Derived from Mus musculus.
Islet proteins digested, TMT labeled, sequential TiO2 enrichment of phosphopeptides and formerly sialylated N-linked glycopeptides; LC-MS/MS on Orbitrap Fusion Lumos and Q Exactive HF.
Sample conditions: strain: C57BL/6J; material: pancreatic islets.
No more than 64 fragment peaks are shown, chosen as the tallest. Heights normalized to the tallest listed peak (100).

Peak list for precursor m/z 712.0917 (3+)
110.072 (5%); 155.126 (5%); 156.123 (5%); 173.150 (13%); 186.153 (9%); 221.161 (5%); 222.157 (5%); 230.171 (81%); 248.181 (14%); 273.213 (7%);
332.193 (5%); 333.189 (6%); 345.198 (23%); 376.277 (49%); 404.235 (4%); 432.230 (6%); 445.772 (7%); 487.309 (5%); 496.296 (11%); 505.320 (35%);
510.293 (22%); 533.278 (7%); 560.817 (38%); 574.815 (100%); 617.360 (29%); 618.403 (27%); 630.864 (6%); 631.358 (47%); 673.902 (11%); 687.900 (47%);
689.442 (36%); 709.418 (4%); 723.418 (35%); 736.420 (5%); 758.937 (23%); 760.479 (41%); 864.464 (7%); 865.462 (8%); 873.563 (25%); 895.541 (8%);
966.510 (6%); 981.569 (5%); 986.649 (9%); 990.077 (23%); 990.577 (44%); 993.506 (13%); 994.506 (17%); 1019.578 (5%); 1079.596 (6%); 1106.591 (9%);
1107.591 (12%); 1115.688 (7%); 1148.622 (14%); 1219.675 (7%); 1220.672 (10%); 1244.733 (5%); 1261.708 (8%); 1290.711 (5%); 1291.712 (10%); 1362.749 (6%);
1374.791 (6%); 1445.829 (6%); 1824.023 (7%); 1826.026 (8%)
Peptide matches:
1. (+229.16)-N(+0.98)STK(+229.16)EEILAALEK(+229.16) | 99%
Monoisotopic mass: 2133.2501 Da | Matched intensity: 64%
Interpreted peaks: 230.171 = cleaved tag, 345.198 = b1, 376.277 = y1, 404.235 = a2, 432.230 = b2, 445.772 = b4^2, 487.309 = y2-H2O, 505.320 = y2, 510.293 = b5^2, 533.278 = b3, 574.815 = b6^2, 618.403 = y3, 631.358 = b7^2, 687.900 = b8^2, 689.442 = y4, 723.418 = b9^2, 758.937 = b10^2, 760.479 = y5, 873.563 = y6, 895.541 = y12^2, 986.649 = y7, 1019.578 = b5, 1115.688 = y8, 1148.622 = b6, 1244.733 = y9, 1261.708 = b7, 1374.791 = b8, 1445.829 = b9